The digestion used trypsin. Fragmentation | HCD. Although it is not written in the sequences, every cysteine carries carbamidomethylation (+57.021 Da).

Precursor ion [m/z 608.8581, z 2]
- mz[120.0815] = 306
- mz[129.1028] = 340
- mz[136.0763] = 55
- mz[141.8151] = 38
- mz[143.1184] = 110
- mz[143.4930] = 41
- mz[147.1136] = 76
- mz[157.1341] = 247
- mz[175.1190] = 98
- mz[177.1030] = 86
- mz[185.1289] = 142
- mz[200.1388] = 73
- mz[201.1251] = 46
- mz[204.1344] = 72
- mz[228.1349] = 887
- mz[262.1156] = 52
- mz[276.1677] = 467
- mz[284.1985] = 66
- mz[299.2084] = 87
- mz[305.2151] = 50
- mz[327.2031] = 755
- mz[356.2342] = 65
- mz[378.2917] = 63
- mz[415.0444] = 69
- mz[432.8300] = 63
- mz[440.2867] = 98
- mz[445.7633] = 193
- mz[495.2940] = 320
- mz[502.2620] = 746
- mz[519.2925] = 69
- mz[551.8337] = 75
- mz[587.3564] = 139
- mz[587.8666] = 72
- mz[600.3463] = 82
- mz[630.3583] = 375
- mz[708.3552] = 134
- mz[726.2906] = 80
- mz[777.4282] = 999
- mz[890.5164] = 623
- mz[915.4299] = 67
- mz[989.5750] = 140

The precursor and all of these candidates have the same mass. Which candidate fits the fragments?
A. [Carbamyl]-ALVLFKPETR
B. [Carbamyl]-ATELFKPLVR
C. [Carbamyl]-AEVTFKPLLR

A
b and y ions that find a matching peak: 14 for A, 2 for B and 2 for C.

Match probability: 0.99
Peak annotations:
m/z 777.43: y6
m/z 228.13: b2
m/z 327.20: b3
m/z 502.26: y4
m/z 890.52: y7
m/z 276.17: y2
m/z 630.36: y5
m/z 495.29: y8^2
m/z 120.08: imm F
m/z 445.76: y7^2
m/z 989.58: y8
m/z 587.36: b5
m/z 440.29: b4
m/z 175.12: y1
m/z 299.21: a3
m/z 600.35: p-NH3^2
m/z 551.83: y9^2
m/z 200.14: a2